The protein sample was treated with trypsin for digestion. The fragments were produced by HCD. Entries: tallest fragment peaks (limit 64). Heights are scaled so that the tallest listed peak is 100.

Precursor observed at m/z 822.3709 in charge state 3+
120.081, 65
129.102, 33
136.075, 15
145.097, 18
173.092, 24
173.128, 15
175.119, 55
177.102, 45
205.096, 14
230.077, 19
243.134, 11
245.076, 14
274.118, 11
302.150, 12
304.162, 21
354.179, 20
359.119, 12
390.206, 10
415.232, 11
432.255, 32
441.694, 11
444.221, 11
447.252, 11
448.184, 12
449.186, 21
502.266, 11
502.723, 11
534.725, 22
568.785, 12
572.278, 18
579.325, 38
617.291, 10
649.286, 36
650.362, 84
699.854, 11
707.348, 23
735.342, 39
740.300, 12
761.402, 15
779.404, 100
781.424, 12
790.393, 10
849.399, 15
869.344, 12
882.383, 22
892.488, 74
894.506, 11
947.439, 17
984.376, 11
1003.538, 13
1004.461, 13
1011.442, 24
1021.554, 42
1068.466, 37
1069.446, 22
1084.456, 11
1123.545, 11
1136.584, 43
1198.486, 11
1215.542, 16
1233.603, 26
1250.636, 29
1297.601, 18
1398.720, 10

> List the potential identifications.
TADRQYM[Oxidation]EGFNDELEAFKER
P(correct): 0.99

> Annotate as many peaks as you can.
175.119 [y1], 304.162 [y2], 432.255 [y3], 579.325 [y4], 650.362 [y5], 779.404 [y6], 390.206 [y6 2+], 892.488 [y7], 568.785 [y9 2+], 1011.442 [y16 2+], 173.092 [b2], 444.221 [b4], 572.278 [b5], 735.342 [b6], 882.383 [b7], 441.694 [b7 2+], 534.725 [b9 2+], 415.232 [y3-NH3], 761.402 [y6-H2O], 502.266 [y8-H2O 2+], 617.291 [y10-NH3 2+], 1198.486 [b10-NH3], 145.097 [a2], 707.348 [a6], 177.102 [int GF-CO], 205.096 [int GF], 230.077 [int ND], 243.134 [int EL], 245.076 [int DE], 359.119 [int NDE], 448.184 [int EGFN], 120.081 [Imm-F], 136.075 [Imm-Y]

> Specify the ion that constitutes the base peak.
At m/z 779.404 the ion is y6, which denotes the last 6 residues (EAFKER), charge 1+.

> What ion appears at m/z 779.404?
Identity of m/z 779.404: y6 - the last 6 residues (EAFKER), charge 1+.

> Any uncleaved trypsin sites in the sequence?
2 altogether: after R4 and K18.